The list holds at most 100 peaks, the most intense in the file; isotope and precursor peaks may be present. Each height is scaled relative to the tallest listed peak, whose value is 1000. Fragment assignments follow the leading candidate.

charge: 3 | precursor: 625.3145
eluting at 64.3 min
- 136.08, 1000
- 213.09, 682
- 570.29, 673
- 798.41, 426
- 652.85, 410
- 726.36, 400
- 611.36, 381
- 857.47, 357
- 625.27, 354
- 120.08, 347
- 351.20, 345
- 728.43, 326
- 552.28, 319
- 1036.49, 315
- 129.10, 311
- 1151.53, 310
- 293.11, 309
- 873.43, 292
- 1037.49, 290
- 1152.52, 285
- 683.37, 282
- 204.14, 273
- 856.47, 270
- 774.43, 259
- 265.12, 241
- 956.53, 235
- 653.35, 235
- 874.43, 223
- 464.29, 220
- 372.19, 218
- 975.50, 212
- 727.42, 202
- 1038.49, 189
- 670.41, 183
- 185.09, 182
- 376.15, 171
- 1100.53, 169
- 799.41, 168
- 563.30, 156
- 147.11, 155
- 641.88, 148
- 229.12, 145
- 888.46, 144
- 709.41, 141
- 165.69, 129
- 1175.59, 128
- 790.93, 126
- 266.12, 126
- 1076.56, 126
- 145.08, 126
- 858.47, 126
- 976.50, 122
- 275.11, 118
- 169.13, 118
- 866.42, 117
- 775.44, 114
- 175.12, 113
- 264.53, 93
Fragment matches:
147.11  y1 +K
204.14  y2 +G
351.20  y3 +F
464.29  y4 +L
611.36  y5 +F
774.43  y6 +Y
888.46  y7 +N
975.50  y8 +S
1076.56  y9 +T
873.43  y16²⁺
372.19  b4
570.29  b6 +PT
683.37  b7 +I
798.41  b8 +D
1100.53  b11 +TSN
129.10  y1-H2O
552.28  b6-H2O
229.12  int. ID
120.08  imm. F
136.08  imm. Y
775.44  y6 M+1
799.41  b8 M+1
976.50  y8 M+1
Peptide matches:
1. KGDAPTIDTSNYFLFGK 99%
Modified residues: none; Formula: C86H128N20O27; Calculated mass: 1872.9258 Da; Precursor mass error: -2.2 ppm; Bond coverage: 13 of 16; Protein match: Crh-like protein (AO090005001090, Q2UQV1); Organism: Aspergillus oryzae

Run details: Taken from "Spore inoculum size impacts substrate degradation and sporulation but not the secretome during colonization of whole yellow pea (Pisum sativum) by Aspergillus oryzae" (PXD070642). Organisms in this study: Lathyrus oleraceus and Aspergillus oryzae RIB40. Experimental condition: material: aqueous extract of colonized pea; time: 7 days; medium: whole yellow pea (solid-state fermentation). Proteins were cut into peptides with trypsin. Spectra from Orbitrap Exploris 480.